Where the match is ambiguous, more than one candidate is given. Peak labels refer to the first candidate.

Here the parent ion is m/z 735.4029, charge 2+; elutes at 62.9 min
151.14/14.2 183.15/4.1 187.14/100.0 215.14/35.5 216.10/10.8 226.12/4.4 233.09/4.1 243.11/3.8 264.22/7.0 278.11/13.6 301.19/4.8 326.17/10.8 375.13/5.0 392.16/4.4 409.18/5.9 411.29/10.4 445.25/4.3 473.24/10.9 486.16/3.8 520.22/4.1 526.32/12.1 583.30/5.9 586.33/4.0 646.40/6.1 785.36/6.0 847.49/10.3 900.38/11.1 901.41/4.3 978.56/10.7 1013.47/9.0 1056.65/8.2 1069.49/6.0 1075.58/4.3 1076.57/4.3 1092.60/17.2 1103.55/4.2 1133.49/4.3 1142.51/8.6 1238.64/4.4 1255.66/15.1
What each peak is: 151.14 = y1, 264.22 = y2, 411.29 = y3, 526.32 = y4, 978.56 = y8, 1092.60 = y9, 1255.66 = y10, 215.14 = b2, 847.49 = y7-NH3, 1075.58 = y9-NH3, 1238.64 = y10-NH3, 187.14 = a2, 226.12 = int QP, 243.11 = int NQ, 278.11 = int YN, 326.17 = int PID, 392.16 = int YNN, 473.24 = int PIDF, 520.22 = int YNNQ, 586.33 = int PIDFL
Putative IDs:
1. TLYNNQPIDFLK(+4) (very strong)
Formula: C68H100[2H]4N16O20
Bonds covered: 7 of 11
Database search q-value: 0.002
Organism: Homo sapiens
Measured neutral mass: 1468.791 Da
Order not shown by the fragments: T1-L2, N5-I8

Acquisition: Sample origin: Homo sapiens. Sample conditions: strain: HAP1; material: cells; dose: 5 µM; time: 4 hours; extract: diGly (ubiquitin remnant) peptide enrichment. Proteolysis: trypsin. Acquired on Q Exactive Plus with HCD.